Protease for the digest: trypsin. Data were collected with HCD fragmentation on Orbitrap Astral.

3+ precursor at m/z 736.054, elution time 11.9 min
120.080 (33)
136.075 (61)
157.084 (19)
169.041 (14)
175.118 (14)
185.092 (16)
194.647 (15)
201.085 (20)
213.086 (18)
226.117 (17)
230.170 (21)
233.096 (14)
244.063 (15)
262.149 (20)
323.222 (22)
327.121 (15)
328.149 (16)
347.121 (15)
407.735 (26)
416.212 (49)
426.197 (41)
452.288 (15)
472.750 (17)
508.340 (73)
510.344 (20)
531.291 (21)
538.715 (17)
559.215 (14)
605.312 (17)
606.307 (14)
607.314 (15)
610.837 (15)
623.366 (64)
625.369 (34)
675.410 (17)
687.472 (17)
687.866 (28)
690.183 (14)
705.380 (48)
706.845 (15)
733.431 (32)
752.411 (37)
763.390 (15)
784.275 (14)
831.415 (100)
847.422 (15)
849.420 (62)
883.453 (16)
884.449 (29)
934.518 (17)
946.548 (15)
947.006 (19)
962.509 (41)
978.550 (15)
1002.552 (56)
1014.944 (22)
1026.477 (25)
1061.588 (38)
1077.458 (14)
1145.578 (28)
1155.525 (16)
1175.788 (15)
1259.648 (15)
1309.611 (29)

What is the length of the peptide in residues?
15 residues in total.

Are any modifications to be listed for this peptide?
Yes, the peptide carries a TMTpro tag on the N-terminus and a TMTpro tag on K15.

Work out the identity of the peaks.
136.075 immonium Y, 508.340 y2, 606.307 b3, 623.366 y3, 705.380 b4, 752.411 y4, 831.415 b6-H2O, 849.420 b6, 883.453 y5, 934.518 a7, 962.509 b7, 1061.588 b8, 1145.578 y7

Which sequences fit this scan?
[TMTpro]-EGDVGSLVYVMEDGK[TMTpro]
P(correct): 99%

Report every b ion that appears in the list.
b3, b4, b6, b7 and b8.